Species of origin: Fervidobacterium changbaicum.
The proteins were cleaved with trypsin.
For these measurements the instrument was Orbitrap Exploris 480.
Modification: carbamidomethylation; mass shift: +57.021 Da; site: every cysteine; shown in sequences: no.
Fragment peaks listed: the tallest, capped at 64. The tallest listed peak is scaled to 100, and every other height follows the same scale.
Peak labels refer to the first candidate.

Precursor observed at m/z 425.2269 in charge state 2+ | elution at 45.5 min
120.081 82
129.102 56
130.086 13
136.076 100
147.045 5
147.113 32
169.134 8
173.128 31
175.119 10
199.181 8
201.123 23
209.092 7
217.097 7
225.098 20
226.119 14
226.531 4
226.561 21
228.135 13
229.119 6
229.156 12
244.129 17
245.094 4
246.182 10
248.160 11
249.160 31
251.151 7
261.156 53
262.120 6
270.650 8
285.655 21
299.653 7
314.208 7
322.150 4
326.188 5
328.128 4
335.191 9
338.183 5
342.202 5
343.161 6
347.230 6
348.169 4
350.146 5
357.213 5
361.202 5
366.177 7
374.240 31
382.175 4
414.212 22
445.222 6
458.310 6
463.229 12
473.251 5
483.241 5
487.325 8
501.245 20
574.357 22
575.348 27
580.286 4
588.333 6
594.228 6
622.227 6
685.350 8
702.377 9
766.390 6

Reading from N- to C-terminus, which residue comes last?
K, lysine.

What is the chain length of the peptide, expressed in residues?
A total of 7 residues.

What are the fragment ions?
147.11: y1+, 246.18: y2+, 361.20: y3+, 588.33: y5+, 702.38: y6+, 262.12: b2+, 129.10: y1-H2O+, 130.09: y1-NH3+, 229.16: y2-NH3+, 685.35: y6-NH3+, 245.09: b2-NH3+, 120.08: imm F

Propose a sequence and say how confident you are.
1. FNLNDVK | 95%
Another precursor seems to contribute: YIHSPVSIINK, 3+, precursor 424.24. Ions: 261.16: y2+, 374.24: y3+, 414.21: b3+, 487.33: y4+, 501.25: b4+, 574.36: y5+